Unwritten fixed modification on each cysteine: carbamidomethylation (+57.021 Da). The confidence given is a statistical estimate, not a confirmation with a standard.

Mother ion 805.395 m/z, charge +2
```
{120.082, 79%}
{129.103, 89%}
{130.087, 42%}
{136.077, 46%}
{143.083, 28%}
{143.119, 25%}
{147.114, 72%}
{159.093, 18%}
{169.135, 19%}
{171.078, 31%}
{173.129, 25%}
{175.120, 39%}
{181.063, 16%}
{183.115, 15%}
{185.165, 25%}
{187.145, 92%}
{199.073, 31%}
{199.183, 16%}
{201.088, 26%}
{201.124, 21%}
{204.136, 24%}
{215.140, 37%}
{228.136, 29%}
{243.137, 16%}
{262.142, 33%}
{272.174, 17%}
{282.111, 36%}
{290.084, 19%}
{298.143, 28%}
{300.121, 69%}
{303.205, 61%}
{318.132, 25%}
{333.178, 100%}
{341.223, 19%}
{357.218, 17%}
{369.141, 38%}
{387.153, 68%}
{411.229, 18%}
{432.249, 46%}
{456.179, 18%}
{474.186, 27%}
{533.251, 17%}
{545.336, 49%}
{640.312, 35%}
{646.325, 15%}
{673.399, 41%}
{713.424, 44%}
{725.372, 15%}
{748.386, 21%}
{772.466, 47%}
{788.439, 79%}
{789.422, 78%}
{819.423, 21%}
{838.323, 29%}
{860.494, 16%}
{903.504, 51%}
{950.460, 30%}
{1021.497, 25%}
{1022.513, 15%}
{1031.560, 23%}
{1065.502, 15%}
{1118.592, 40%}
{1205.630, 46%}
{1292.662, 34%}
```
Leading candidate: [Acetyl]-SSTSSSQMVQLVADK (high, 99%)
PTMs: acetylation on the N-terminus | Intensity explained: 43% | Bonds covered: 12 of 14 | Observed mass: 1608.775 Da | Residues the ladder does not order: S1-T3
Explained peaks: y1 = 147.114, y2 = 262.142, y3 = 333.178, y4 = 432.249, y5 = 545.336, y6 = 673.399, y7 = 772.466, y8 = 903.504, y9 = 1031.560, y10 = 1118.592, y11 = 1205.630, y12 = 1292.662, b3 = 318.132, b8 = 838.323, y1-H2O = 129.103, y1-NH3 = 130.087, b2-H2O = 199.073, b3-H2O = 300.121, b4-H2O = 387.153, b5-H2O = 474.186, internal-VQL = 341.223

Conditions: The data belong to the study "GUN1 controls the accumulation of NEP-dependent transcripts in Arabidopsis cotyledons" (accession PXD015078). Source organism: Arabidopsis thaliana. Experimental condition: strain: Col-0; genotype: wild type; material: seedlings (cotyledons); treatment: lincomycin; time: 6 days after sowing; extract: soluble protein fraction. The peptides come from proteins digested with trypsin. Note that the instrument was Q Exactive.